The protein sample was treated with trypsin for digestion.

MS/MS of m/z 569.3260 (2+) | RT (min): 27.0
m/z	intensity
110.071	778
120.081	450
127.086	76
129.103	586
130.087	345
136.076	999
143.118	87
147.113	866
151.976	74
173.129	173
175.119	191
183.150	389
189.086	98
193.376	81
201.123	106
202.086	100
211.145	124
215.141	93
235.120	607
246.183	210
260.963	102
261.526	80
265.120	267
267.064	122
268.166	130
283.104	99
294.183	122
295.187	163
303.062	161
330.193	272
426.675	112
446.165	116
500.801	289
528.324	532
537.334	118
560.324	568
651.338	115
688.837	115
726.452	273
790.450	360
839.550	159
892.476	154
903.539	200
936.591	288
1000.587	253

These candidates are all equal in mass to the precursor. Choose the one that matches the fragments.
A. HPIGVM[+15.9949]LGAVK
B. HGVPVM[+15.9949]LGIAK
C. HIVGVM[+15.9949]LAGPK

A, HPIGVM[+15.9949]LGAVK. Count the b and y ions that match: 9 for A, 3 for B and 3 for C.

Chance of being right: 0.99
Peak labels: imm(H) = 110.071 | y1-H2O+ = 129.103 | y1-NH3+ = 130.087 | y1+ = 147.113 | internal-PI-CO = 183.150 | internal-PI = 211.145 | b2+ = 235.120 | y2+ = 246.183 | internal-PIG = 268.166 | b3-H2O+ = 330.193 | y10++ = 500.801 | precursor-CH4SO++ = 537.334 | precursor-H2O++ = 560.324 | b6+ = 651.338 | y8-CH4SO+ = 726.452 | y8+ = 790.450 | b9+ = 892.476 | y9+ = 903.539 | y10-CH4SO+ = 936.591 | y10+ = 1000.587